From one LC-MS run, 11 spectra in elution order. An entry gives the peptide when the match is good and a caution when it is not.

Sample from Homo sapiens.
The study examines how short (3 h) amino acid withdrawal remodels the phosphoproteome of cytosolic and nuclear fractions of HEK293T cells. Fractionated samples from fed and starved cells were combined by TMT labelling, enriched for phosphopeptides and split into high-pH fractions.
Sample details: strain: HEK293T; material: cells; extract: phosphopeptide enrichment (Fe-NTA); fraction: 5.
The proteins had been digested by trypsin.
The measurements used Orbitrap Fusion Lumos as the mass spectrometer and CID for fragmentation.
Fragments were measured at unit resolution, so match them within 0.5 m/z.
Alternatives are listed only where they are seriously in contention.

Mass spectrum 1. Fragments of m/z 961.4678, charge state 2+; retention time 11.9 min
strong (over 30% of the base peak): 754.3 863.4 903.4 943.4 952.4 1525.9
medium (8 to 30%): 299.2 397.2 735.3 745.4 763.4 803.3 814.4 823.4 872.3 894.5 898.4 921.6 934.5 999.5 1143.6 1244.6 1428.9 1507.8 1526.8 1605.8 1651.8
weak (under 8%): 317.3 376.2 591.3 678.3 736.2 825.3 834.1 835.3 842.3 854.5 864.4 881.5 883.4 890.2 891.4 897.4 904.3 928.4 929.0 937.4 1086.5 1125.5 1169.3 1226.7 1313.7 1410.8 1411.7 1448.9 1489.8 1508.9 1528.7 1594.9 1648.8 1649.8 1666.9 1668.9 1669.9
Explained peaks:
| m/z | ion |
|---|---|
| 376.2 | y1+ |
| 397.2 | b1+ |
| 735.3 | y5+ |
| 736.2 | y5+ isotope |
| 754.3 | y13-H2O++ |
| 763.4 | y13++ |
| 825.3 | b7-H3PO4+ |
| 881.5 | y6-NH3+ |
| 898.4 | y6+ |
| 952.4 | prec-H2O++ |
| 999.5 | y7+ |
| 1086.5 | y8+ |
| 1125.5 | y9-H2O+ |
| 1143.6 | y9+ |
| 1244.6 | y10+ or b10+ |
| 1410.8 | y12-H2O+ |
| 1428.9 | y12+ |
| 1448.9 | b13-H3PO4+ |
| 1507.8 | y13-H2O+ |
| 1508.9 | y13-H2O+ isotope |
| 1525.9 | y13+ |
| 1526.8 | y13+ isotope |
| 1528.7 | b13-H2O+ |
Match: [TMT6plex]-S[Phospho]PPSTGSTYGSSQK[TMT6plex]
Assignment confidence: possible
Next best: [TMT6plex]-SPPS[Phospho]TGSTYGSSQK[TMT6plex] [possible]; [TMT6plex]-SPPST[Phospho]GSTYGSSQK[TMT6plex] [unlikely]

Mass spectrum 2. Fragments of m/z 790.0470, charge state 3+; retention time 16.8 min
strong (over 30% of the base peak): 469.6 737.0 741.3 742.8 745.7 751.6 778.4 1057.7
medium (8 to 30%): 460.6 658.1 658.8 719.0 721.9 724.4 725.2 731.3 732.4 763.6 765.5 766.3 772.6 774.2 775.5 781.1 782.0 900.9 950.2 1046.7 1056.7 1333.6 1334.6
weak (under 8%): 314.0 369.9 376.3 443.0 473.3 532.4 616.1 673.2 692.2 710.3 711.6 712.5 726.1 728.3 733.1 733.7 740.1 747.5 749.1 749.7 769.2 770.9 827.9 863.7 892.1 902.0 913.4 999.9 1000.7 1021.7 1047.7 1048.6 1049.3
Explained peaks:
| m/z | ion |
|---|---|
| 469.6 | y8++ |
| 673.2 | b5+ |
| 710.3 | y6-NH3+ |
| 749.1 | y14-H3PO4++ |
| 772.6 | b14-H3PO4++ |
| 774.2 | b6+ |
| 827.9 | y16-H3PO4++ |
| 900.9 | b16-H3PO4++ |
| 913.4 | y18-H3PO4++ |
| 950.2 | b16++ |
| 999.9 | b18-H3PO4++ |
| 1333.6 | b12-H3PO4+ |
| 1334.6 | b12-H3PO4+ isotope |
Match: [TMT6plex]-NTGNGTQSSMGS[Phospho]PLTRPTPR
Assignment confidence: likely
Next best: [TMT6plex]-NTGNGTQS[Phospho]SMGSPLTRPTPR [unlikely]; [TMT6plex]-NTGNGTQSS[Phospho]MGSPLTRPTPR [unlikely]; [TMT6plex]-NTGNGTQSSMGSPLT[Phospho]RPTPR [unlikely]

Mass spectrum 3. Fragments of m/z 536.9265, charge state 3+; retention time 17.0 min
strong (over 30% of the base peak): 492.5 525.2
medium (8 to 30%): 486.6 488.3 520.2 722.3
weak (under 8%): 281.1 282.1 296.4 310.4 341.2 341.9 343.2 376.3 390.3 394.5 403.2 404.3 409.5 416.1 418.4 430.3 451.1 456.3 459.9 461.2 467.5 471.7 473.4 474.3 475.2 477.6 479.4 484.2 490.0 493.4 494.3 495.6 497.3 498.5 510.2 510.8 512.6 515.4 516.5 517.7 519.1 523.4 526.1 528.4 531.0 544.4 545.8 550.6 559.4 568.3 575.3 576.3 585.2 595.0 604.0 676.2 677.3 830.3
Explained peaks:
| m/z | ion |
|---|---|
| 403.2 | y3+ |
| 474.3 | y4+ |
| 475.2 | y4+ isotope |
| 486.6 | y9++ |
| 575.3 | y5+ |
| 576.3 | y5+ isotope |
| 676.2 | y6+ |
Match: [TMT6plex]-GPSS[Phospho]PPTTTAPMR
Assignment confidence: possible
Next best: [TMT6plex]-GPSSPPT[Phospho]TTAPMR [unlikely]; [TMT6plex]-GPS[Phospho]SPPTTTAPMR [unlikely]

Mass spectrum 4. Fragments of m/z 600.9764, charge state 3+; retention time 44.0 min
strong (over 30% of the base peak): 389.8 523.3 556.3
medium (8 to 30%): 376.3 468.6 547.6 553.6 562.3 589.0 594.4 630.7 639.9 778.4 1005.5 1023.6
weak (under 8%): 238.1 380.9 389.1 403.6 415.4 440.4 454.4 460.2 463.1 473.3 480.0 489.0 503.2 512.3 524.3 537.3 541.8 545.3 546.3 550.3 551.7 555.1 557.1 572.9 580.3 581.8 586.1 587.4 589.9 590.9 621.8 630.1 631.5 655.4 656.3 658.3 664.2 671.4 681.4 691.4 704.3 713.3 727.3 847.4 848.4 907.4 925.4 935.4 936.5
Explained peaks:
| m/z | ion |
|---|---|
| 376.3 | y1+ |
| 389.8 | y5++ |
| 460.2 | b2+ |
| 489.0 | y7++ |
| 523.3 | y2+ |
| 524.3 | y2+ isotope |
| 594.4 | y3+ |
| 630.7 | b10-H2O++ |
| 639.9 | b10++ |
| 671.4 | y10++ |
| 681.4 | y4+ |
| 713.3 | b11++ |
| 778.4 | y5+ |
| 925.4 | b7-H3PO4+ |
| 1005.5 | b7-H2O+ |
| 1023.6 | b7+ |
Match: [TMT6plex]-TEPTS[Phospho]PTPSAFK[TMT6plex]
Assignment confidence: probable
Bonds covered: 7 of 11
Residues the ladder does not order: T1-E2, P3-S5, P6-T7

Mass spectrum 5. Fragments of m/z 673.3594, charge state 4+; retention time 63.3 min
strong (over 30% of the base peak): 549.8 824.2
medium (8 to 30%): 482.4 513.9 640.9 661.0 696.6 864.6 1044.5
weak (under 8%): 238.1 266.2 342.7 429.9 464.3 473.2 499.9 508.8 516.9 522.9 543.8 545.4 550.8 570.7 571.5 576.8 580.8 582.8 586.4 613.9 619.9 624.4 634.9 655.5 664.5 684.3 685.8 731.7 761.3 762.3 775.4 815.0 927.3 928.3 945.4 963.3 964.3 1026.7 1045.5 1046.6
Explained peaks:
| m/z | ion |
|---|---|
| 482.4 | y6++ or y9-H2O+++ |
| 549.8 | y11+++ |
| 571.5 | b9++ |
| 582.8 | y12+++ |
| 661.0 | y7++ |
| 696.6 | y8++ |
| 761.3 | b5+ |
| 762.3 | b5+ isotope |
| 815.0 | y11-H2O++ |
| 824.2 | y11++ |
| 864.6 | b13++ or y12-H2O++ |
| 927.3 | b7-H2O+ |
| 928.3 | b7-H2O+ isotope |
| 963.3 | y6+ |
| 964.3 | y6+ isotope |
| 1044.5 | b8+ |
| 1045.5 | b8+ isotope |
Match: [TMT6plex]-SLDSEPSVPSAAK[TMT6plex]PPS[Phospho]PEK[TMT6plex]
Assignment confidence: confident
Bonds covered: 7 of 18
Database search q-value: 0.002
Residues the ladder does not order: S1-E5, P6-S7, S10-A11, P14-K19

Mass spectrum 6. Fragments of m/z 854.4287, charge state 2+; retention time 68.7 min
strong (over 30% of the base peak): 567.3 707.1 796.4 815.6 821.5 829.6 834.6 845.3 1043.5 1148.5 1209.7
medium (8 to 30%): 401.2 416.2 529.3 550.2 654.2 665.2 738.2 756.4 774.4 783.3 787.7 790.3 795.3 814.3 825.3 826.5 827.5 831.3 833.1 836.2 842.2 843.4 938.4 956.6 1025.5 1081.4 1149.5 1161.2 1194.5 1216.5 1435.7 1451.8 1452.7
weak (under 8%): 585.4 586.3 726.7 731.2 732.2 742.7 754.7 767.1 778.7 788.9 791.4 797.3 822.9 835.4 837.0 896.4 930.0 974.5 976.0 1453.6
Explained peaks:
| m/z | ion |
|---|---|
| 401.2 | y3+ |
| 416.2 | b2+ |
| 529.3 | b3+ |
| 550.2 | y4-H2O+ |
| 567.3 | y5-H3PO4+ |
| 586.3 | b4+ |
| 665.2 | y5+ |
| 756.4 | b6+ |
| 843.4 | b7+ |
| 845.3 | prec-H2O++ |
| 956.6 | b8+ |
| 1025.5 | b9-H2O+ |
| 1043.5 | b9+ |
| 1194.5 | y12-H3PO4+ |
| 1209.7 | b11-H3PO4+ |
| 1435.7 | b13-H3PO4+ |
Match: [TMT6plex]-GEIGGLSLSPS[Phospho]PER
Assignment confidence: probable
Bonds covered: 8 of 13
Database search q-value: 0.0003
Residues the ladder does not order: G1-E2, G5-L6, P10-S11, P12-R14

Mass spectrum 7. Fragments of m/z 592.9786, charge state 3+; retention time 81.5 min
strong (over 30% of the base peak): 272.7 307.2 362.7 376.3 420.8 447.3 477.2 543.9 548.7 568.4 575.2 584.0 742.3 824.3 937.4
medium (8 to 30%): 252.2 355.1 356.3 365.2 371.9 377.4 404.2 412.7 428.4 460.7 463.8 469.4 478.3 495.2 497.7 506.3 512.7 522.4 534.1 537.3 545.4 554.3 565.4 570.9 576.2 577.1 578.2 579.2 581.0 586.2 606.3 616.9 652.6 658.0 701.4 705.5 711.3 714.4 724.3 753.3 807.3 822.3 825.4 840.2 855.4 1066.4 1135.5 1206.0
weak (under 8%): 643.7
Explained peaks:
| m/z | ion |
|---|---|
| 272.7 | y3++ |
| 307.2 | y4-H3PO4++ |
| 376.3 | y1+ |
| 377.4 | y1+ isotope |
| 420.8 | b6++ |
| 469.4 | y6++ |
| 497.7 | y7++ |
| 512.7 | y8-H3PO4++ |
| 534.1 | b8++ |
| 568.4 | b9-H3PO4++ |
| 643.7 | b10-H2O++ |
| 652.6 | b11-H3PO4++ or b10++ |
| 701.4 | b11++ |
| 711.3 | y4+ |
| 937.4 | y6+ |
| 1066.4 | b8+ |
| 1135.5 | b9-H3PO4+ |
Match: [TMT6plex]-TQPVQGEPS[Phospho]APK[TMT6plex]
Assignment confidence: unlikely
Next best: [TMT6plex]-TQPVQGEPS[Phospho]PAK[TMT6plex] [unlikely]

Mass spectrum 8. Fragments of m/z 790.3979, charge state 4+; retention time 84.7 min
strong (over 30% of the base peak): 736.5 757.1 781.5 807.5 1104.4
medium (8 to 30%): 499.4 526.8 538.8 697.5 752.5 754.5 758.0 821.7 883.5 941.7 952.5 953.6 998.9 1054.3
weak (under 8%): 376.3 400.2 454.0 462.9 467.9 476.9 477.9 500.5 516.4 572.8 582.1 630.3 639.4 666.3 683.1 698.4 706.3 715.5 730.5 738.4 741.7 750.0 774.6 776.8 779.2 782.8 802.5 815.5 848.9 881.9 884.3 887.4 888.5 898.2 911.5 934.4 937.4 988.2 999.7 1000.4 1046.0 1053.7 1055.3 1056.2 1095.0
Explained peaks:
| m/z | ion |
|---|---|
| 400.2 | b2+ |
| 499.4 | b3+ |
| 500.5 | b3+ isotope |
| 538.8 | y16+++ |
| 697.5 | b5+ |
| 698.4 | b5+ isotope |
| 736.5 | y21+++ or b6-H2O+ |
| 754.5 | b6+ |
| 807.5 | y16++ |
| 821.7 | b15-H3PO4++ or y24+++ |
| 941.7 | y18++ |
| 952.5 | b8+ |
| 953.6 | b8+ isotope |
| 998.9 | y19++ |
| 1000.4 | y9+ |
| 1104.4 | y21++ |
Match: [TMT6plex]-VAVPTGPTPLDST[Phospho]PPGGAPHPLTGQEEAR
Assignment confidence: likely

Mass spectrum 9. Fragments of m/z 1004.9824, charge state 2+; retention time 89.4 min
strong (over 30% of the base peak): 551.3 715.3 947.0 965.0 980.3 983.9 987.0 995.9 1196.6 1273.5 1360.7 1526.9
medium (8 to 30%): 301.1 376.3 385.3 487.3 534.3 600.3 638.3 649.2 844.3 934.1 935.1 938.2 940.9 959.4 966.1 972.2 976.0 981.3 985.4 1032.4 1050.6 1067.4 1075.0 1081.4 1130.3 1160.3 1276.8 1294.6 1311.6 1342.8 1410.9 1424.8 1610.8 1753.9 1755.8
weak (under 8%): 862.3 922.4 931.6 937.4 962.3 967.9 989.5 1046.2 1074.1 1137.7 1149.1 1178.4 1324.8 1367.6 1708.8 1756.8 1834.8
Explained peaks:
| m/z | ion |
|---|---|
| 301.1 | b1+ |
| 376.3 | y7-H3PO4++ |
| 385.3 | y3+ |
| 487.3 | b2+ |
| 534.3 | y10-H3PO4++ or y4-H2O+ |
| 551.3 | y5-H3PO4+ |
| 600.3 | b3+ |
| 638.3 | y6-H3PO4+ |
| 649.2 | y5+ |
| 715.3 | b4+ |
| 844.3 | b5+ |
| 931.6 | a6+ |
| 959.4 | b6+ |
| 995.9 | prec-H2O++ |
| 1032.4 | y9-H2O+ |
| 1050.6 | y9+ |
| 1067.4 | y10-H3PO4+ |
| 1160.3 | b8+ |
| 1196.6 | y11-H3PO4+ |
| 1273.5 | b9+ |
| 1294.6 | y11+ |
| 1311.6 | y12-H3PO4+ |
| 1360.7 | b10+ |
| 1424.8 | y13-H3PO4+ |
| 1526.9 | b12-H3PO4+ |
| 1610.8 | y14-H3PO4+ |
| 1708.8 | y14+ |
| 1834.8 | b14+ |
Match: [TMT6plex]-AWLDEDSNLSPS[Phospho]PLR
Assignment confidence: confident
Bonds covered: 11 of 14
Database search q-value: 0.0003
Residues the ladder does not order: S7-N8, P11-S12, P13-L14

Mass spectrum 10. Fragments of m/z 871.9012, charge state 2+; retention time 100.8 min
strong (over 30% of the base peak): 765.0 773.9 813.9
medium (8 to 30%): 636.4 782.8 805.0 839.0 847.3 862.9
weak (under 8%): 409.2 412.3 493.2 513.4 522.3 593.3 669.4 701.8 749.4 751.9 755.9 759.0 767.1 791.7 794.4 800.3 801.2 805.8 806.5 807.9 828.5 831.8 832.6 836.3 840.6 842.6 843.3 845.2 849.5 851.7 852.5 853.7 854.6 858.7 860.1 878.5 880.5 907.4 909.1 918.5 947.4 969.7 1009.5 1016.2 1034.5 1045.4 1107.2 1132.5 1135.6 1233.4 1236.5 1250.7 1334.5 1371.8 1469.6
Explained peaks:
| m/z | ion |
|---|---|
| 409.2 | y3+ |
| 412.3 | b2-H3PO4+ |
| 513.4 | b3-H3PO4+ |
| 522.3 | y4+ |
| 593.3 | b3-H2O+ |
| 636.4 | y5+ |
| 847.3 | b5-H2O+ |
| 862.9 | prec-H2O++ |
| 878.5 | y7+ |
| 880.5 | b6-H3PO4+ |
| 947.4 | y8-H3PO4+ |
| 1009.5 | b7-H3PO4+ |
| 1034.5 | y9-H3PO4+ |
| 1045.4 | y8+ |
| 1132.5 | y9+ |
| 1135.6 | y10-H3PO4+ |
| 1236.5 | b9-H3PO4+ |
| 1334.5 | b9+ |
Match: [TMT6plex]-S[Phospho]LTSS[Phospho]LENIFSR
Assignment confidence: probable
Next best: [TMT6plex]-S[Phospho]LTS[Phospho]SLENIFSR [unlikely]
Bonds covered: 6 of 11
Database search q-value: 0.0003
Residues the ladder does not order: S1-T3, L6-E7, F10-R12

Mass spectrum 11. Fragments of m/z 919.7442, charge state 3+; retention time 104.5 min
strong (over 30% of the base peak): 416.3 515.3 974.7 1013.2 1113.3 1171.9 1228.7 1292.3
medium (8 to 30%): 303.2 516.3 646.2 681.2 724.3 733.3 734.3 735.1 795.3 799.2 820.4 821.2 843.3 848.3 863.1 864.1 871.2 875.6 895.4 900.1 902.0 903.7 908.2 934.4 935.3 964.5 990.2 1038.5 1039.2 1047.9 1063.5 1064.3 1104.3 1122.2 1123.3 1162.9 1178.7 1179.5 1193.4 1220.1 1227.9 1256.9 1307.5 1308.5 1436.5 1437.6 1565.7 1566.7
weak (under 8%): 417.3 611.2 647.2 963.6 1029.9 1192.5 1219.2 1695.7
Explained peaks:
| m/z | ion |
|---|---|
| 303.2 | y3+ |
| 416.3 | y4+ |
| 417.3 | y4+ isotope |
| 515.3 | y5+ |
| 516.3 | y5+ isotope |
| 611.2 | b3+ |
| 646.2 | y6+ |
| 647.2 | y6+ isotope |
| 724.3 | b4+ |
| 733.3 | y7+ |
| 795.3 | b5+ |
| 799.2 | b12-H3PO4++ |
| 820.4 | y8+ |
| 848.3 | b12++ |
| 934.4 | y9+ |
| 963.6 | b15-H3PO4++ |
| 1013.2 | b15++ |
| 1063.5 | y10+ |
| 1113.3 | b17-H2O++ |
| 1122.2 | b17++ or b18-H3PO4++ |
| 1171.9 | b18++ |
| 1179.5 | b19-H3PO4++ |
| 1192.5 | y11+ |
| 1219.2 | b19-H2O++ |
| 1227.9 | b19++ |
| 1256.9 | b20++ |
| 1292.3 | b21++ |
| 1307.5 | b9+ |
| 1308.5 | b9+ isotope |
| 1436.5 | b10+ |
| 1437.6 | b10+ isotope |
| 1565.7 | b11+ |
| 1566.7 | b11+ isotope |
Match: [TMT6plex]-FSFLAS[Phospho]DTEEEEENSSMVLGAR
Assignment confidence: likely
Next best: [TMT6plex]-FSFLASDT[Phospho]EEEEENSSMVLGAR [unlikely]